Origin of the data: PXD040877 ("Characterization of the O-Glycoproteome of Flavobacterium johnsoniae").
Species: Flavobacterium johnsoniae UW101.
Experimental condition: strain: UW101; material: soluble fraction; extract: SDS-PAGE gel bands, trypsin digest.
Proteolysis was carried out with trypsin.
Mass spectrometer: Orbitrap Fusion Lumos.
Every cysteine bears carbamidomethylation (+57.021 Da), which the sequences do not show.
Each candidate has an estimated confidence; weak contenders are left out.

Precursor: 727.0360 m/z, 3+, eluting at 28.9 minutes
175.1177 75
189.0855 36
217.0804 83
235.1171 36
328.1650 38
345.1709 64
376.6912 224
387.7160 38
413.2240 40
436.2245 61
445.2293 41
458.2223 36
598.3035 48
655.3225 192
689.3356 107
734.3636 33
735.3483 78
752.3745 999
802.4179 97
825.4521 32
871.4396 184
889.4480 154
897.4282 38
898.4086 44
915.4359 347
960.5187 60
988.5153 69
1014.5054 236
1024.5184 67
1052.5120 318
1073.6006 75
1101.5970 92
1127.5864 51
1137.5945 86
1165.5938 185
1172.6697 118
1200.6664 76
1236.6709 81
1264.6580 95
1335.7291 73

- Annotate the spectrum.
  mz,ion
752.3745,y7
915.4359,y8
1052.5120,b9
1014.5054,y9
376.6912,y7(2+)
655.3225,y6
1165.5938,b10
871.4396,b8-H2O
889.4480,b8
689.3356,b6
802.4179,b7
1264.6580,b11
1101.5970,b10-CH4SO
1137.5945,a10
1236.6709,a11
735.3483,y7-NH3
1200.6664,b11-CH4SO
175.1177,y1
988.5153,b9-CH4SO
1024.5184,a9
345.1709,b6(2+)
436.2245,b8-H2O(2+)
1127.5864,y10
598.3035,y5
898.4086,y8-NH3
445.2293,b8(2+)
413.2240,y3
328.1650,y6(2+)
897.4282,y8-H2O
458.2223,y8(2+)
734.3636,y7-H2O
825.4521,b8-CH4SO

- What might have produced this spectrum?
  RISQM[+15.9949]GLSYLVYPGANHTR (99%)

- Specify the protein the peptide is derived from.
  Metal dependent phosphohydrolase (Fjoh_2905, A5FFU3), residues 39 to 57.

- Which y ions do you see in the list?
  y1, y3, y5, y6, y7, y8, y9 and y10.